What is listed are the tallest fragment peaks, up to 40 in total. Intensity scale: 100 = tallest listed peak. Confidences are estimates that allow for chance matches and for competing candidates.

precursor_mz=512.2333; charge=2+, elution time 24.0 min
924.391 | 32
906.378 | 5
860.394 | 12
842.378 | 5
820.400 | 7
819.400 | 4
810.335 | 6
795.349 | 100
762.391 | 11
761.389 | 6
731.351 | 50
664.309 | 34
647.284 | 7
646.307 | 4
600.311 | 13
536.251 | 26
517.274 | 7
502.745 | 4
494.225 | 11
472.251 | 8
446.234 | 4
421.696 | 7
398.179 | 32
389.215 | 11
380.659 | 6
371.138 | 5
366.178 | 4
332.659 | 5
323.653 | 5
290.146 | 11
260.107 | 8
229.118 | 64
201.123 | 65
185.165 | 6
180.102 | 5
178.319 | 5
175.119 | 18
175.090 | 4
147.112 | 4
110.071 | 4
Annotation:
y1 175.119
y2 290.146
y3 389.215
y4 536.251
y5 664.309
y5 2+ 332.659
y6 795.349
y6 2+ 398.179
y7 924.391
b2 229.118
y4-CH4SO 472.251
y5-CH4SO 600.311
y5-NH3 647.284
y5-H2O 2+ 323.653
y6-CH4SO 731.351
y6-CH4SO 2+ 366.178
y7-CH4SO 860.394
y7-H2O 906.378
a2 201.123
internal MQ 260.107
Best candidate: VEMQM[Oxidation]VDR (confidence 0.99)
Molecular formula: C40H70N12O15S2
Calculated mass: 1022.4525 Da
Explained intensity: 82%
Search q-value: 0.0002
Order taken from the database: none

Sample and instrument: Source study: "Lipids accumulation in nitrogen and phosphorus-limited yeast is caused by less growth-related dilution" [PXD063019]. Species in the dataset: Yarrowia lipolytica and Rhodotorula toruloides. The sample: strain: IFO0880; material: cells; method: label-free data-dependent acquisition, Orbitrap Fusion Lumos. Proteins were subjected to digestion with trypsin. The fragments were produced by HCD.